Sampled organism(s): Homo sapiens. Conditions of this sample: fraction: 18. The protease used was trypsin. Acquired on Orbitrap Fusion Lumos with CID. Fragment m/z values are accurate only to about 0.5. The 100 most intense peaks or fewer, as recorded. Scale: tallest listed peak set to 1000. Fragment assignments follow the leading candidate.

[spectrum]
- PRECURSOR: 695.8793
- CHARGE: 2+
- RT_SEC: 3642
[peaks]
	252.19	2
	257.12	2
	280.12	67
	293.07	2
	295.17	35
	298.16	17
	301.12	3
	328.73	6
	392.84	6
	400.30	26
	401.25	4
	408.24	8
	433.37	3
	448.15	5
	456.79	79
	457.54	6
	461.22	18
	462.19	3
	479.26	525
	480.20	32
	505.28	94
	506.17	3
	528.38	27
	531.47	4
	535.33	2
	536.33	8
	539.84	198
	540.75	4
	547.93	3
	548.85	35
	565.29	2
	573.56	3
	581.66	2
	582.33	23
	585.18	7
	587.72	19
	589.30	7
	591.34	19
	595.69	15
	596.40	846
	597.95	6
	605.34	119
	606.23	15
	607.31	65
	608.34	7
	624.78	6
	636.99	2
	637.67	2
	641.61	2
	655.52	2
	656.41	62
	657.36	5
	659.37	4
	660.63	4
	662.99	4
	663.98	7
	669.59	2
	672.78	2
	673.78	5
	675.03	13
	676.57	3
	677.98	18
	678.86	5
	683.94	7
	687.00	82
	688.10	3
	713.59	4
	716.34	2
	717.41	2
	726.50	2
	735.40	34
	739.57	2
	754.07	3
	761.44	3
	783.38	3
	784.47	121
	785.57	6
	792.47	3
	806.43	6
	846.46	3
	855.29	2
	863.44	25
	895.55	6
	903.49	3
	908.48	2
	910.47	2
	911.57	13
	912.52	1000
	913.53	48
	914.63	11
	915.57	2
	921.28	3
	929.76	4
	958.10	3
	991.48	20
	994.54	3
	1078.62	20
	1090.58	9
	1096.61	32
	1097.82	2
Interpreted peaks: y_2 = 295.17, b_2 = 400.30, b_2 isotope = 401.25, y_4 = 479.26, y_4 isotope = 480.20, b_3 = 528.38, y_5 = 607.31, y_5 isotope = 608.34, b_5 = 656.41, b_5 isotope = 657.36, precursor-18^2 = 687.00, y_6 = 735.40, b_6 = 784.47, b_6 isotope = 785.57, y_8 = 863.44, b_7 = 912.52, b_7 isotope = 913.53, b_9 = 1096.61
Possible sequences:
- [TMT6plex]-AVQGAQQPSLY	99%
Monoisotopic mass: 1389.7455 Da; Precursor error: -1.1 ppm; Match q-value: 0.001; Source protein: Protein flightless-1 homolog (FLII, Q13045); Residues: 1047-1057; Specificity: one end was not made by the enzyme; Residues the ladder does not order: A1-V2, G4-A5, P8-S9, L10-Y11